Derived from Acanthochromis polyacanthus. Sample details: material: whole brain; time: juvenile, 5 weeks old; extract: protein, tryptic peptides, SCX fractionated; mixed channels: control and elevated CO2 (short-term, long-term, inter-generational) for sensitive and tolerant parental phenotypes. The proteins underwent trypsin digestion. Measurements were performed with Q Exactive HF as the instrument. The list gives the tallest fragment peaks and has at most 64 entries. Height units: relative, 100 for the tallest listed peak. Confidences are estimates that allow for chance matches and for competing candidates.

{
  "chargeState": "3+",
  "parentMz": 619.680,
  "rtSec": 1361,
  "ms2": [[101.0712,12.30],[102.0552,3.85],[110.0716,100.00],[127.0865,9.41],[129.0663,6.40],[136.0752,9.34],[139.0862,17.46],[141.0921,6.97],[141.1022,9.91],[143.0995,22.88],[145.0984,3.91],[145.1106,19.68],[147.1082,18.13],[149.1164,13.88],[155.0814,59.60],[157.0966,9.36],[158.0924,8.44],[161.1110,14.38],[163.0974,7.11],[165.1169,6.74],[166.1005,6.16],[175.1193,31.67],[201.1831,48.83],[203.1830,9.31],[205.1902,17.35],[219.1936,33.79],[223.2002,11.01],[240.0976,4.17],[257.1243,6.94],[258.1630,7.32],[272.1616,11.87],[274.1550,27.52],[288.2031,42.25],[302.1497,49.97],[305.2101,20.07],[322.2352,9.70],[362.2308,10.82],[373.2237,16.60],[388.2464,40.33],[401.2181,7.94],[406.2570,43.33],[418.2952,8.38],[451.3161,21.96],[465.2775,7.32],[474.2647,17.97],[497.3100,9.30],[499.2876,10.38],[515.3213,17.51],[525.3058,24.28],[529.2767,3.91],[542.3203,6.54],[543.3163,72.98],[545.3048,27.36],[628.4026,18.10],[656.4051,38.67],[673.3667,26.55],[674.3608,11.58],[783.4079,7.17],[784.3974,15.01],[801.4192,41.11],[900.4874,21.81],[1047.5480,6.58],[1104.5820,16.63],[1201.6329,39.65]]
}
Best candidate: [+304.2054]-THLPGFVQQAGELR 99%
Calculated monoisotopic mass: 1856.0211 Da; Bond coverage: 12 of 13; Protein match: Peroxiredoxin-5 (A0A3Q1F747); Precursor neutral mass: 1856.018 Da; Order not fixed by the main ion series: G11-E12
Marked peaks:
101.0712	imm Q
102.0552	imm E
110.0716	imm H
127.0865	int PG-CO
129.0663	int AG
155.0814	int PG
158.0924	y1-NH3
175.1193	y1
257.1243	int QQ
272.1616	b2^2+
288.2031	y2
302.1497	int PGF
305.2101	tag ion
401.2181	y7^2+
406.2570	b1
474.2647	y4
515.3213	a2
525.3058	b2-H2O
529.2767	int PGFVQ
543.3163	b2
545.3048	y5
628.4026	a3
656.4051	b3
673.3667	y6
783.4079	y7-H2O
784.3974	y7-NH3
801.4192	y7
900.4874	y8
1047.5480	y9
1104.5820	y10
1201.6329	y11